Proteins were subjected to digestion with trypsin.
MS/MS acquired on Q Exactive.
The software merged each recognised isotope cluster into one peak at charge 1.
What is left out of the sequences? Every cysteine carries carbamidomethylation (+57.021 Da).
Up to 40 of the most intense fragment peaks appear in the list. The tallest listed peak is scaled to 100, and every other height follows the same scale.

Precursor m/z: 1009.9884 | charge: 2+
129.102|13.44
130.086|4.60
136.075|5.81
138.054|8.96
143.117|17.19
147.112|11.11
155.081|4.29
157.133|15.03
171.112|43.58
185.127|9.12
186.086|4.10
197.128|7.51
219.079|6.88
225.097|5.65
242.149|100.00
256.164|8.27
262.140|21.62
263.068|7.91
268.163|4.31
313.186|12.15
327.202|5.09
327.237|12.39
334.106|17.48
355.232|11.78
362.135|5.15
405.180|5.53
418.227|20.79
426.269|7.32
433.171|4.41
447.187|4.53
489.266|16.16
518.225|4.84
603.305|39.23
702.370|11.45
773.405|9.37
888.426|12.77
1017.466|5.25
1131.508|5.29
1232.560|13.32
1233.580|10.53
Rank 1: AVAIAM[Oxidation]DVTNEDAVNAGVDK, probability 0.99
PTMs: oxidation on M6; Calculated monoisotopic mass: 2017.9626 Da; Mass error: -0.2 ppm; Explained intensity: 86%; Bond coverage: 15 of 19; Observed mass: 2017.962 Da
Labelled peaks: 242.149 = b3, 171.112 = b2, 603.305 = y6, 262.140 = y2, 418.227 = y4, 334.106 = int(AM[Oxidation]D), 143.117 = a2, 489.266 = y5, 157.133 = int(AI-CO), 129.102 = y1-H2O, 1232.560 = y12, 888.426 = y9, 327.237 = a4, 355.232 = b4, 702.370 = y7, 147.112 = y1, 773.405 = y8, 185.127 = int(AI), 256.164 = int(AIA), 263.068 = int(M[Oxidation]D), 426.269 = b5, 219.079 = int(AM[Oxidation]), 1131.508 = y11, 1017.466 = y10, 362.135 = int(M[Oxidation]DV), 130.086 = y1-NH3, 447.187 = int(IAM[Oxidation]D), 433.171 = int(AM[Oxidation]DV), 186.086 = int(NA)